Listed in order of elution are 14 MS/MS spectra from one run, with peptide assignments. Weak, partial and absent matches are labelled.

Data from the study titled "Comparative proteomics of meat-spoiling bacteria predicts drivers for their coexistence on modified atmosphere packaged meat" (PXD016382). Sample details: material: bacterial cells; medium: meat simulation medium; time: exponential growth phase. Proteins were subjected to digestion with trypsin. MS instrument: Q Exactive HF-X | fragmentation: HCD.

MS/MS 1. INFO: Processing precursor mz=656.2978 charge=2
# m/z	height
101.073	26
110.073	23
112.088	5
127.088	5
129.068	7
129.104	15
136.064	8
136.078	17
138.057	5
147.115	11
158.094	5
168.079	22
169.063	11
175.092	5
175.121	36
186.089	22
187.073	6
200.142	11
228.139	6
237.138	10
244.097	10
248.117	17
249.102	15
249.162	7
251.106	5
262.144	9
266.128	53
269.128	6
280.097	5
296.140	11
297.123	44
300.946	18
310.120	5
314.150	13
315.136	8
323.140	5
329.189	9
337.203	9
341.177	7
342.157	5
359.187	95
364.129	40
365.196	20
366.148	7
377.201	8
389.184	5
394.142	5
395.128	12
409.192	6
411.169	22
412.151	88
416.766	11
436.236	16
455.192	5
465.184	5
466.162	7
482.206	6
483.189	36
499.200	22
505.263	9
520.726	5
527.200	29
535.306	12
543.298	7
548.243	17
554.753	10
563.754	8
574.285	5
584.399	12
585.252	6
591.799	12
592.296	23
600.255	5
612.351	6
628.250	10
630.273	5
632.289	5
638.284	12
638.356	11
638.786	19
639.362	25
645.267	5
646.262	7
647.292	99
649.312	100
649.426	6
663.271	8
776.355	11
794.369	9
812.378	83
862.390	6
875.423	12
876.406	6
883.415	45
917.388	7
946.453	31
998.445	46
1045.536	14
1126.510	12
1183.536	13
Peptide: QGQDAYGSQW(+15.99)R [75%]
Interpreted peaks: a(1) (101.07), Imm-R-NH3 (112.09), Imm-Y (136.08), a(2) (158.09), b(2)-H2O (168.08), b(2)-NH3 (169.06), y(1) (175.12), b(2) (186.09), int DA (187.07), int QD (244.10), b(3)-H2O (296.14), b(3)-NH3 (297.12), b(3) (314.15), int QDA (315.14), y(2)-H2O (359.19), y(2) (377.20), b(4)-H2O (411.17), b(4)-NH3 (412.15), b(5)-H2O (482.21), b(5)-NH3 (483.19), y(3) (505.26), y(9)-H2O^2 (554.75), y(9)^2 (563.75), y(4)-H2O (574.29), y(4) (592.30), y(5)-NH3 (632.29), b(6)-H2O (645.27), b(6)-NH3 (646.26), precursor-H2O^2 (647.29), y(5) (649.31), y(6)-H2O (794.37), y(6) (812.38), y(7) (883.42), b(9)-H2O (917.39), y(8) (998.45), y(9) (1126.51), y(10) (1183.54)

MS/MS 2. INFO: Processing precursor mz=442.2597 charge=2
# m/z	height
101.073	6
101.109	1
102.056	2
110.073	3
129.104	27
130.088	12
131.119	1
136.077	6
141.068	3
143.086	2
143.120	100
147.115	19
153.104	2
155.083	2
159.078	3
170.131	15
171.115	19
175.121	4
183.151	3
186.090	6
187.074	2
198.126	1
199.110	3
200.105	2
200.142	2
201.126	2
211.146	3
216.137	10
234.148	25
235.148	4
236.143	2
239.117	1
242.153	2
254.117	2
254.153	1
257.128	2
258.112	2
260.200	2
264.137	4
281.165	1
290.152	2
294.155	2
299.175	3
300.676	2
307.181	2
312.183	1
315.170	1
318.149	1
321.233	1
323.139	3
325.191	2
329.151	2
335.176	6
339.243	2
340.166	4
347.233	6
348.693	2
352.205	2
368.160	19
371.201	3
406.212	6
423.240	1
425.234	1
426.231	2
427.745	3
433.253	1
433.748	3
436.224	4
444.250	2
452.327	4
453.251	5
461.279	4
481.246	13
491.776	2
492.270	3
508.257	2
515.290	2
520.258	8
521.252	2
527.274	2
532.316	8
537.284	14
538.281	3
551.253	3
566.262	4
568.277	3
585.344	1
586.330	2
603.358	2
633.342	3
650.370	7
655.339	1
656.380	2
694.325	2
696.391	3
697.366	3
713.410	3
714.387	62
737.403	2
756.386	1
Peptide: no confident match

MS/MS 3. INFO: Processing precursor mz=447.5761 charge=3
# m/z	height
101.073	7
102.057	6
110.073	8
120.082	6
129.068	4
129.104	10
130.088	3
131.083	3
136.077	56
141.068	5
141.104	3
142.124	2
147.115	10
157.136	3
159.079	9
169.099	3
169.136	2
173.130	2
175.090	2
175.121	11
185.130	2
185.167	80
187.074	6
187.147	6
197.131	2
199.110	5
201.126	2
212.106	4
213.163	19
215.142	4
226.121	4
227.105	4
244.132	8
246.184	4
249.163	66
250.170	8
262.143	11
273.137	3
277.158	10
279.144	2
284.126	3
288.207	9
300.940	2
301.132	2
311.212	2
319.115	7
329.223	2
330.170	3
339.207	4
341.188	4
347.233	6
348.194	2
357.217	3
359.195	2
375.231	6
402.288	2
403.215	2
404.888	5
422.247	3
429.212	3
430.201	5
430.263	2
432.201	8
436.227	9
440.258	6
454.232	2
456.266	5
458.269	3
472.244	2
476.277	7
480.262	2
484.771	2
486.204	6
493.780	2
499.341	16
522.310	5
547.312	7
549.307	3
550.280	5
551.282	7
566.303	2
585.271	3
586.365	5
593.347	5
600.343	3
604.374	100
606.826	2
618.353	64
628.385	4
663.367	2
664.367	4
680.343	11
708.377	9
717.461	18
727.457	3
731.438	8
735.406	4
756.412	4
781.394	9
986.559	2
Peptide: GAPEGW(+15.99)VEPVKR [40%]
Interpreted peaks: a(2) (101.07), Imm-E (102.06), b(2) (129.07), y(1) (175.12), b(3) (226.12), y(3) (402.29), y(10)^3 (404.89), y(7)-H2O^2 (456.27), y(8)-H2O^2 (484.77), y(8)^2 (493.78), y(4) (499.34), y(10)^2 (606.83), y(5) (628.39), y(6) (727.46), y(8) (986.56)

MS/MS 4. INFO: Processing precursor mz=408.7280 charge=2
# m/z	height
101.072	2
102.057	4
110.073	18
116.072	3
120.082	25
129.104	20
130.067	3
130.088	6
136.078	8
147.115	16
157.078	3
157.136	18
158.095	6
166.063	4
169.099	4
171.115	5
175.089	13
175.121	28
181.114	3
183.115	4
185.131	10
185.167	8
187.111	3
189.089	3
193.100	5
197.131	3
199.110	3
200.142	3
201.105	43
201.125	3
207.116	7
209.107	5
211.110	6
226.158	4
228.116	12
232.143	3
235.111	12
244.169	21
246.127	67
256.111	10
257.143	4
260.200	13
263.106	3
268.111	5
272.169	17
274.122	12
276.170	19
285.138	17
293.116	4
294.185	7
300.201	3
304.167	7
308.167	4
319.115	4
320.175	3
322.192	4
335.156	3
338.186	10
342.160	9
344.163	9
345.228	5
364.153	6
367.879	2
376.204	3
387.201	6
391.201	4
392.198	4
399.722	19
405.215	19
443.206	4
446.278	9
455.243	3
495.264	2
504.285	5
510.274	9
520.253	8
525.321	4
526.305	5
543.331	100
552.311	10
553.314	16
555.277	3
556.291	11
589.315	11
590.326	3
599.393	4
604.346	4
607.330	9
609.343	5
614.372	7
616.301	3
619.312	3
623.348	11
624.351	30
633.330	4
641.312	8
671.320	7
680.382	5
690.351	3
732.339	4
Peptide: none found

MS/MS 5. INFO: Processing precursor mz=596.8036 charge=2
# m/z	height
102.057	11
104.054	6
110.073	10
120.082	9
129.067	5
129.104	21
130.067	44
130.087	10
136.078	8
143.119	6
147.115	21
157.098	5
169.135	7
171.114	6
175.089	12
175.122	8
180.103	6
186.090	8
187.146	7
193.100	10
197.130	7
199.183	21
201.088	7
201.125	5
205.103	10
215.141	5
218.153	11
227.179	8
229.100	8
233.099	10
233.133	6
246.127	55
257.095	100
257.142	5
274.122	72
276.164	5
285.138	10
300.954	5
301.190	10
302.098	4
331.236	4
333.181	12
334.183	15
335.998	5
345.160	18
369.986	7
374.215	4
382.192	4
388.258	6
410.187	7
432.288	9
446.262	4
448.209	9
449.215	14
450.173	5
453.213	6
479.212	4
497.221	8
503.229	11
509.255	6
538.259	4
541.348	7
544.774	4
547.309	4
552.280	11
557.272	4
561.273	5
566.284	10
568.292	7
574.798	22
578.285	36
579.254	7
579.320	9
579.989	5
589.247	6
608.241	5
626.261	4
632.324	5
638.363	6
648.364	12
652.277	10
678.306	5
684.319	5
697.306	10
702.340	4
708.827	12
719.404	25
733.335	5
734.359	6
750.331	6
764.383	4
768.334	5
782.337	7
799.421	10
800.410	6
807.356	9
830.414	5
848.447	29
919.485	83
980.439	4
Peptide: AW(+15.99)AEATDTIAK [75%]
Interpreted peaks: Imm-E (102.06), y(1)-H2O (129.10), y(1)-NH3 (130.09), y(1) (147.12), y(2)-NH3 (201.13), y(2) (218.15), a(2) (246.13), b(2) (274.12), y(3) (331.24), b(3) (345.16), y(4) (432.29), y(10)-H2O^2 (552.28), y(6) (648.36), y(7) (719.40), y(8) (848.45), y(9) (919.49)

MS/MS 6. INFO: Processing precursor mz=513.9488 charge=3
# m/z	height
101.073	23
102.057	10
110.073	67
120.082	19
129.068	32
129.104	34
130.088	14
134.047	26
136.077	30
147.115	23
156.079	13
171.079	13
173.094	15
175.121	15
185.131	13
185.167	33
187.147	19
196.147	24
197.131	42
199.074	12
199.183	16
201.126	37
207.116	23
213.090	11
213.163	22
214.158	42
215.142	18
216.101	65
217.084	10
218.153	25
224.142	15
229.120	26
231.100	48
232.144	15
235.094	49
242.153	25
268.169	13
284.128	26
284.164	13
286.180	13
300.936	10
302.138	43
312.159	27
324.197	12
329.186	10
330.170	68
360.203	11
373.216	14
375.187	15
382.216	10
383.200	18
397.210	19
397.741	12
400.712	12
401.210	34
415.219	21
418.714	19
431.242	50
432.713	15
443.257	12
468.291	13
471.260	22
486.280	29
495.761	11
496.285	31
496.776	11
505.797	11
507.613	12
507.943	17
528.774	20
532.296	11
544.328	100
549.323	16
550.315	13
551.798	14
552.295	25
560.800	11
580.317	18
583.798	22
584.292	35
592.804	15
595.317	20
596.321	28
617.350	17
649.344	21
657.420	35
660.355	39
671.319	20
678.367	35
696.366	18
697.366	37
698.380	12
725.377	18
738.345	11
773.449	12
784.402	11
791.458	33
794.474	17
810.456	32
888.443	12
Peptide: QIIQDM(+15.99)HILAQGR via the M+1 peak [99%]
Molecular formula: C65H111N21O20S; Intensity explained: 28%
Interpreted peaks: a(1) (101.07), Imm-H (110.07), y(1) (175.12), a(2) (214.16), b(2)-H2O (224.14), y(2) (232.14), b(2) (242.15), y(3) (360.20), y(7)^2 (397.74), y(4) (431.24), b(7)-H2O^2 (432.71), y(8)^2 (471.26), y(9)-CH4SO^2 (496.78), precursor-H2O^3 (507.61), precursor-NH3^3 (507.94), y(9)^2 (528.77), y(5) (544.33), b(5)-H2O (580.32), y(10)-H2O^2 (583.80), y(10)-NH3^2 (584.29), y(10)^2 (592.80), y(11)-CH4SO^2 (617.35), y(11)^2 (649.34), y(6) (657.42), y(7) (794.47)

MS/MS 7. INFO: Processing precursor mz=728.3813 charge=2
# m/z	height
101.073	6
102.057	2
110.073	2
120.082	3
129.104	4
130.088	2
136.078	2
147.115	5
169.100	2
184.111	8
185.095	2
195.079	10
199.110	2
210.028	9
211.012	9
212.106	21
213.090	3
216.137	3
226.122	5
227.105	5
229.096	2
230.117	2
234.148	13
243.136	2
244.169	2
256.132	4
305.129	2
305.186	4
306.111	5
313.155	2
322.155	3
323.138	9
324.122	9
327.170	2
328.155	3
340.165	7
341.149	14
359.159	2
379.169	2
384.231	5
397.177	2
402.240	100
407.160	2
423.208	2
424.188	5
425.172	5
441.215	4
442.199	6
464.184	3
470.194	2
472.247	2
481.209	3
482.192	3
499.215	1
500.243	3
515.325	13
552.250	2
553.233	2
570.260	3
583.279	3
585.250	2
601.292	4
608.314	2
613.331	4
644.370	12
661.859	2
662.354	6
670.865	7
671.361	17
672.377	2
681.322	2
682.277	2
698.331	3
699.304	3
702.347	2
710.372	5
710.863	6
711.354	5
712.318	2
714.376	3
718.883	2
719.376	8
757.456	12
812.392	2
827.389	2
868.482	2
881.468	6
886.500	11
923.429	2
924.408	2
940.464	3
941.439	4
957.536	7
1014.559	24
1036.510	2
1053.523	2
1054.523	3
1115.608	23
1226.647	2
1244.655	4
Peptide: NPQ(+0.98)TGAEIEIPASK [98%]
Molecular formula: C62H102N16O24; Precursor mass error: +15.6 ppm; Intensity explained: 73%
Interpreted peaks: Imm-E (102.06), y(1)-H2O (129.10), y(1)-NH3 (130.09), y(1) (147.12), int PA (169.10), a(2) (184.11), b(2)-NH3 (195.08), int PQ(+0.98)-CO (199.11), b(2) (212.11), y(2)-H2O (216.14), int PQ(+0.98) (227.11), int TGA (230.12), y(2) (234.15), int EI (243.14), int PAS (256.13), y(3) (305.19), a(3) (313.16), b(3)-H2O (323.14), b(3)-NH3 (324.12), int PQ(+0.98)T (328.16), b(3) (341.15), int Q(+0.98)TGA (359.16), y(4)-H2O (384.23), y(4) (402.24), b(4)-H2O (424.19), b(4)-NH3 (425.17), b(4) (442.20), b(5)-H2O (481.21), b(5)-NH3 (482.19), y(5) (515.33), b(6)-H2O (552.25), b(6)-NH3 (553.23), b(6) (570.26), y(6) (644.37), y(13)-H2O^2 (662.35), y(13)^2 (671.36), b(7)-NH3 (682.28), b(7) (699.30), precursor-H2O^2 (719.38), y(7) (757.46), b(8) (812.39), y(8)-H2O (868.48), y(8) (886.50), b(9)-H2O (923.43), b(9)-NH3 (924.41), b(9) (941.44), y(9) (957.54), y(10) (1014.56), b(10)-H2O (1036.51), b(10) (1054.52), y(11) (1115.61), y(12)-H2O (1226.65), y(12) (1244.66)

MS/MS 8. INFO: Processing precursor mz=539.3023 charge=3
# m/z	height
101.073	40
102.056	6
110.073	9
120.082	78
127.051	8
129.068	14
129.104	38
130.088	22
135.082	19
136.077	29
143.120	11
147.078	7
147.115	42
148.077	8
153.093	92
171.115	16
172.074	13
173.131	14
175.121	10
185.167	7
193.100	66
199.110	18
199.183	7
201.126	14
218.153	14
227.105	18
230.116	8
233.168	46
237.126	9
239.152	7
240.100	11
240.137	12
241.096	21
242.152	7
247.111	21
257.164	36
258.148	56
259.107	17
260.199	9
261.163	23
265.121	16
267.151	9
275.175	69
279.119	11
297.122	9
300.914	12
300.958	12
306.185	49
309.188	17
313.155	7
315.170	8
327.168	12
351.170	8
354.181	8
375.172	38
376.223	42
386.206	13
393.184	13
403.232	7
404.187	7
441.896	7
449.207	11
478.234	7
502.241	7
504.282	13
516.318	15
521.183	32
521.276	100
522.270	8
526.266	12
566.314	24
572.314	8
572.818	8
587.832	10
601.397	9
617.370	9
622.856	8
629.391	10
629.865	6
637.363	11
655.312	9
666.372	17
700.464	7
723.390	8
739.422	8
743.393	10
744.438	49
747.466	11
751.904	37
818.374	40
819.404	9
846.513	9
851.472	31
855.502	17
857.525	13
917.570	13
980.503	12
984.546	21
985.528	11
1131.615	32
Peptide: IGNSLFEAD(-18.01)KVELAK [55%] / IGNSLFEADKVE(-18.01)LAK [25%]
Too few site-determining ions to place the modification firmly.
Interpreted peaks, taking the likeliest candidate: Imm-E (102.06), Imm-F (120.08), y(1)-H2O (129.10), y(1)-NH3 (130.09), a(2) (143.12), y(1) (147.12), b(2) (171.12), y(2)-NH3 (201.13), y(2) (218.15), int GNS-H2O (241.10), a(3) (257.16), int GNS (259.11), b(3)-H2O (267.15), int NSL (315.17), b(4)-H2O (354.18), y(10)^2 (566.31), y(11)^2 (622.86), y(12)^2 (666.37), y(13)^2 (723.39), y(14)-NH3^2 (743.39), y(14)^2 (751.90), y(8) (855.50), y(9) (984.55), y(10) (1131.62)

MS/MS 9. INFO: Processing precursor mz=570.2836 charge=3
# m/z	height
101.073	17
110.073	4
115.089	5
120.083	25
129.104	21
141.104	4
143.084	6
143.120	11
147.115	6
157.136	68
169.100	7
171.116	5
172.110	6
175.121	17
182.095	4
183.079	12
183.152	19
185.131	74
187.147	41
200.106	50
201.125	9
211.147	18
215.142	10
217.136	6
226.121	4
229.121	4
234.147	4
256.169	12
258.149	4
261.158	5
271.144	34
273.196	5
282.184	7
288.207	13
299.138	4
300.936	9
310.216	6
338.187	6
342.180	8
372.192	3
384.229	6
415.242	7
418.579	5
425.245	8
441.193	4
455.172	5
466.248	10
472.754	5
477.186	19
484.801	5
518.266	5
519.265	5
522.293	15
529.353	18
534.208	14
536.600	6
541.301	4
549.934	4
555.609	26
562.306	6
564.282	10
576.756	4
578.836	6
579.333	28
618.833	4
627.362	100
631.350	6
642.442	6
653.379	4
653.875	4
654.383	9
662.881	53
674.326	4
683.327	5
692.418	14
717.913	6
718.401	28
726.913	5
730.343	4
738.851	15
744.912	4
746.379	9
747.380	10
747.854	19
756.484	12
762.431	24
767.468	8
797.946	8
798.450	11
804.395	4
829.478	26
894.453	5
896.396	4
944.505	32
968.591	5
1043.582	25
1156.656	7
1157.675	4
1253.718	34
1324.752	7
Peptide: TLEEAQAGDNIGALLR with a calcium ion in place of two protons (+37.947 Da); the site is not settled [40%]
Interpreted peaks: Imm-Q (101.07), y(1) (175.12), a(2) (187.15), b(2) (215.14), y(2) (288.21), y(10)^2 (519.27), y(5) (529.35), y(15)^3 (536.60), precursor-H2O^3 (564.28), y(6) (642.44), y(13)-H2O^2 (674.33), y(13)^2 (683.33), y(14)-H2O^2 (738.85), y(14)^2 (747.85), y(7) (756.48), y(15)^2 (804.40)

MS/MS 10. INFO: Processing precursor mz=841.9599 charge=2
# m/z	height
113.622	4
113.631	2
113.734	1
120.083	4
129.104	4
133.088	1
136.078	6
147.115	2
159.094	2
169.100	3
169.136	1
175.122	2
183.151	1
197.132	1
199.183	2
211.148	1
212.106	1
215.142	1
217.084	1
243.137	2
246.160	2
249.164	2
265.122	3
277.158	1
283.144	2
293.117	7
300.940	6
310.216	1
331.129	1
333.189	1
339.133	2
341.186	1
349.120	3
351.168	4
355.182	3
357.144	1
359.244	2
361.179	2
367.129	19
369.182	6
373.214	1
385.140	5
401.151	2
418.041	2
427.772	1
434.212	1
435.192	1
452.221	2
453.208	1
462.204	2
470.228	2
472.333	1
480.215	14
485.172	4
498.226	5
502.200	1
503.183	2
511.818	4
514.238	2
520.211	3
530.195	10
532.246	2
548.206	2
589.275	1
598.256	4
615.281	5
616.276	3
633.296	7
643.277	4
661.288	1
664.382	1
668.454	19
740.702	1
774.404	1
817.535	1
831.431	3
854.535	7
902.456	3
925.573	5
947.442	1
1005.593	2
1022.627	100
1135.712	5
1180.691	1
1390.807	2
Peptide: YEDGT(-18.01)IPAWPVIIAR [45%] / YED(-18.01)GTIPAWPVIIAR [45%]
Too few site-determining ions to place the modification firmly.
Interpreted peaks, taking the likeliest candidate: Imm-Y (136.08), Imm-W (159.09), int PA (169.10), int T(-18.01)I-CO (169.14), y(1) (175.12), int IP-CO (183.15), int T(-18.01)I (197.13), int IP (211.15), y(2) (246.16), a(2) (265.12), b(2) (293.12), int PVI (310.22), int PAW (355.18), y(3) (359.24), int DGT(-18.01)I (369.18), int EDGT(-18.01) (385.14), y(7)^2 (427.77), y(4) (472.33), y(9)^2 (511.82), a(5) (520.21), b(5)-H2O (530.20), b(5) (548.21), a(6) (633.30), b(6)-H2O (643.28), b(6) (661.29), y(6) (668.45), y(7) (854.54), y(8) (925.57), y(9)-NH3 (1005.59), y(9) (1022.63), y(10) (1135.71), y(13) (1390.81)

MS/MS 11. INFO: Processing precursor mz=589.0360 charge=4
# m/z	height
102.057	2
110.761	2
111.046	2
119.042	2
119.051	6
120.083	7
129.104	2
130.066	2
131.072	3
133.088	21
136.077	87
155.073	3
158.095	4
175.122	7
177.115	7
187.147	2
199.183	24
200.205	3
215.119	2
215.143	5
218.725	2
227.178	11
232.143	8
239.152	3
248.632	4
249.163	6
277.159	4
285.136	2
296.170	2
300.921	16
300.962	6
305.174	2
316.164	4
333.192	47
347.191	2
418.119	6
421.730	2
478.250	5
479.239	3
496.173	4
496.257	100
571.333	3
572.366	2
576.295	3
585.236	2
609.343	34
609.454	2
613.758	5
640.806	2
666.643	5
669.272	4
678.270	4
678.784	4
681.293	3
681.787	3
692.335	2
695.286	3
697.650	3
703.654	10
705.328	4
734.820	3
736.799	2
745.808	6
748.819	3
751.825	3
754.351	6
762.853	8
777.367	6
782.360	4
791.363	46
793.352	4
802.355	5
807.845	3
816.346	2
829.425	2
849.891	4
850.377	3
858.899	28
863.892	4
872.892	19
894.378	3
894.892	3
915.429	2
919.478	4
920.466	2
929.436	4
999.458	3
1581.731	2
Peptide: IIEPLFESIAEEDGYLYTGR with a calcium ion in place of two protons (+37.947 Da) (unlocalised) [90%]
Interpreted peaks: Imm-E (102.06), Imm-F (120.08), Imm-Y (136.08), y(1)-NH3 (158.10), y(1) (175.12), a(2) (199.18), y(2)-NH3 (215.12), b(2) (227.18), y(2) (232.14), y(4)^2 (248.63), int YL-CO (249.16), int YL (277.16), y(5)-H2O^2 (296.17), y(5)^2 (305.17), y(3)-NH3 (316.16), y(3) (333.19), y(4)-H2O (478.25), y(4) (496.26), y(5) (609.34), y(7) (829.43), y(15)^2 (894.38), y(17)^2 (999.46), b(14) (1581.73)

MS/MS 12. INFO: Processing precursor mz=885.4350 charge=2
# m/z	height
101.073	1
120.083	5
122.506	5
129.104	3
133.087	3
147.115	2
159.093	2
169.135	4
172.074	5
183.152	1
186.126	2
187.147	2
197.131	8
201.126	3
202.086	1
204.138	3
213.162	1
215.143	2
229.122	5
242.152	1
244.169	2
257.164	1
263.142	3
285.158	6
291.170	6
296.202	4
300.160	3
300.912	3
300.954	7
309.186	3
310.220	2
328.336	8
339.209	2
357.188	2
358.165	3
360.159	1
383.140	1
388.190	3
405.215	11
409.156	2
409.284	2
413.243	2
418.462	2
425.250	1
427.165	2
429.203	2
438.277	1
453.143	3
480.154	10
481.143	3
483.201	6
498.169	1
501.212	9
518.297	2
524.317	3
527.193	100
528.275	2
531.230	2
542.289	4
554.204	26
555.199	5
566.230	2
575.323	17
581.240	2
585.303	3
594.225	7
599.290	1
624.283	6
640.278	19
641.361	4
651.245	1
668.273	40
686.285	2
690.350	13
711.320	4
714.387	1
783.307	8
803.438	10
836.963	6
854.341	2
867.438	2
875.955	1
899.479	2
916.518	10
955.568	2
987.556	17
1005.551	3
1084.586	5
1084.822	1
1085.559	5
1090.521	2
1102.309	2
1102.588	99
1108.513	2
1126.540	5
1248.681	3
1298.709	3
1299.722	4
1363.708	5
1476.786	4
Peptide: GNLMDIDAIIDGLNSGK with an aluminium ion in place of three protons (+23.958 Da); the site is not settled [90%]
Interpreted peaks: y(1)-H2O (129.10), y(1) (147.12), b(2) (172.07), y(2)-H2O (186.13), int ID-CO (201.13), int NS (202.09), y(2) (204.14), int ID (229.12), a(3) (257.16), b(3) (285.16), y(3) (291.17), int IDA (300.16), y(4)-NH3 (388.19), y(4) (405.22), int IDAI (413.24), int NLMD(+23.96) (498.17), y(5) (518.30), y(6) (575.32), a(6) (640.28), b(6)-NH3 (651.25), b(6) (668.27), y(7) (690.35), b(7) (783.31), y(8) (803.44), b(8) (854.34), y(9) (916.52), y(10) (987.56), y(11)-H2O (1084.59), y(11)-NH3 (1085.56), y(11) (1102.59)

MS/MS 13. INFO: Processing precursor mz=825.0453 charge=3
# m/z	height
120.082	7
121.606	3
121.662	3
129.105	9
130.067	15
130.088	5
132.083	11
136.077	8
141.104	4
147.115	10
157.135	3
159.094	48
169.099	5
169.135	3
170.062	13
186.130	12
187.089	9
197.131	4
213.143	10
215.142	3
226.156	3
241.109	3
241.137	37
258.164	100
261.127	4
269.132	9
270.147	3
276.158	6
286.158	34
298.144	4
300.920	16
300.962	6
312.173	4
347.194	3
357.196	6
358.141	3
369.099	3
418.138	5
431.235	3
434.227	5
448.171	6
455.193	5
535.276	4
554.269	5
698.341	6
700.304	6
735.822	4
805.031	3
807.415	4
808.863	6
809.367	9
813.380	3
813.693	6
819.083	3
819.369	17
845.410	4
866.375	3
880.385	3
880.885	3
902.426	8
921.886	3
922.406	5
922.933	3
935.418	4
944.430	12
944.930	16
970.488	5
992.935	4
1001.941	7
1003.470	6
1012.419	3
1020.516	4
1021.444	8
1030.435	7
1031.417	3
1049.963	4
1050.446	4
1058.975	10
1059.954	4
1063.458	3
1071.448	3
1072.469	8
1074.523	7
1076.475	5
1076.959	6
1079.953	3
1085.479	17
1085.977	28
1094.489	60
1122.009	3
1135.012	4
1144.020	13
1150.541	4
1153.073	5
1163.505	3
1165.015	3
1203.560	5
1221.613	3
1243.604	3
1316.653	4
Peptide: WVANDGVDYVLEATGFYTSAEK, carrying a calcium ion in place of two protons (+37.947 Da) at an undetermined site [90%]
Interpreted peaks: Imm-F (120.08), y(1)-H2O (129.11), y(2)-NH3^2 (130.07), y(1)-NH3 (130.09), Imm-Y (136.08), y(1) (147.12), Imm-W (159.09), a(2) (258.16), y(2) (276.16), b(2) (286.16), y(3) (347.19), b(3) (357.20), int ANDG (358.14), y(4) (434.23), y(5) (535.28), y(6) (698.34), precursor-NH3^3 (819.37), y(7) (845.41), y(15)^2 (866.38), y(8) (902.43), y(17)-H2O^2 (935.42), y(17)^2 (944.43), y(17)^2 13C (944.93), y(18)-H2O^2 (992.94), y(18)^2 (1001.94), y(9) (1003.47), y(19)-H2O^2 (1049.96), y(19)-NH3^2 (1050.45), y(19)^2 (1058.98), y(10) (1074.52), y(20)-H2O^2 (1085.48), y(20)-NH3^2 (1085.98), y(20)^2 (1094.49), y(21)-H2O^2 (1135.01), y(21)^2 (1144.02), y(11) (1203.56), y(12) (1316.65)

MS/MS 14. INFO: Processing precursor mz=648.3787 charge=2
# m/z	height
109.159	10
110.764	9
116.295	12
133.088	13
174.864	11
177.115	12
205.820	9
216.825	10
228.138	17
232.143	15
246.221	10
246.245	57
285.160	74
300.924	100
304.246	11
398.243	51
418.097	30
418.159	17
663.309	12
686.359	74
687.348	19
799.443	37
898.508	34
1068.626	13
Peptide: (+43.01)-AIGLVIPELDGR [85%]
Molecular formula: C57H98N16O18; Precursor mass error: +14.1 ppm; Intensity explained: 48%
Interpreted peaks: b(2) (228.14), y(2) (232.14), b(3) (285.16), b(4) (398.24), y(6) (686.36), y(7) (799.44), y(8) (898.51), y(10) (1068.63)